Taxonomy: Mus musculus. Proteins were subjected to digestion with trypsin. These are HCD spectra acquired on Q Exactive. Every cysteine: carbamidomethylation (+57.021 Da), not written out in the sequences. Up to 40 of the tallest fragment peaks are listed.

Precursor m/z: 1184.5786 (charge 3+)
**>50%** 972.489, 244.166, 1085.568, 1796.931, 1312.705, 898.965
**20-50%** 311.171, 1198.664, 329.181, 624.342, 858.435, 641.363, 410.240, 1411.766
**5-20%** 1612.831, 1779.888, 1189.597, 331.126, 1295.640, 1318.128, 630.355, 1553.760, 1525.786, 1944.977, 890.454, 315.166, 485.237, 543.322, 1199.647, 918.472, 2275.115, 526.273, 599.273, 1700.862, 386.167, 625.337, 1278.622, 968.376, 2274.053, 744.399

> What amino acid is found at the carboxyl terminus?
Lysine, i.e. K.

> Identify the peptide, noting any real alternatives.
LNTVNVNYCSISQDFPSSNVNLLNNNSGK[+114.0429]PK, probability 99%

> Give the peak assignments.
y2 = 244.166; b3-H2O = 311.171; NTV internal = 315.166; b3 = 329.181; SQD internal = 331.126; PSSN internal = 386.167; b4-H2O = 410.240; PSSNV internal = 485.237; y4 = 543.322; b6-NH3 = 624.342; y5 = 630.355; b6 = 641.363; y6 = 744.399; y7 = 858.435; y16-NH3++ = 890.454; y16++ = 898.965; b8 = 918.472; y8 = 972.489; y9 = 1085.568; y10 = 1198.664; b11 = 1278.622; y11 = 1312.705; y12 = 1411.766; y13 = 1525.786; y27-H2O++ = 1553.760; y14 = 1612.831; y16-NH3 = 1779.888; y16 = 1796.931

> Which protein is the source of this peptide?
Protein C-ets-2 (Ets2, P15037), residues 243 to 273.